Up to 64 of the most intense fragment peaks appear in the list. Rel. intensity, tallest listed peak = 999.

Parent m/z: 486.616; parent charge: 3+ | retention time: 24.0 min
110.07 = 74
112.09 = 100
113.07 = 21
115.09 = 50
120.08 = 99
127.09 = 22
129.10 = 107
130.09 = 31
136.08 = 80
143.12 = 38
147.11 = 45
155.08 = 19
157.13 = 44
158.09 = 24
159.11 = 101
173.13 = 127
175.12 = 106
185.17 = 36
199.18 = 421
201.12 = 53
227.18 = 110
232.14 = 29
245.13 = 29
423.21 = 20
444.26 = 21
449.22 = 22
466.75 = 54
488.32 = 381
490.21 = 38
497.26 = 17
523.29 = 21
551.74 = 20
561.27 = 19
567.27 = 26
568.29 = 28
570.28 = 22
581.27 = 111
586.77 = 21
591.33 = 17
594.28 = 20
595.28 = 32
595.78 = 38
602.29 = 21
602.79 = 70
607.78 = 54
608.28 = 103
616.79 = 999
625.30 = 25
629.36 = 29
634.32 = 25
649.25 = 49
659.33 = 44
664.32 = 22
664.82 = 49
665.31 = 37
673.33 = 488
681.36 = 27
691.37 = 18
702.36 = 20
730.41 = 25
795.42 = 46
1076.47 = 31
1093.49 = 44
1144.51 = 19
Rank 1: SLLVIHNIAHQGR
Assignment confidence: 90%
Fragment annotation: 173.13: a2+ | 175.12: y1+ | 112.09: R-NH3 immonium | 110.07: H immonium | 466.75: y8++ | 201.12: b2+ | 795.42: y7+ | 629.36: y11++ | 232.14: y2+ | 568.29: y5+ | 158.09: y1-NH3+ | 523.29: y9++ | 497.26: y4+

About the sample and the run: Proteolysis: trypsin. Peptide fragmentation: HCD.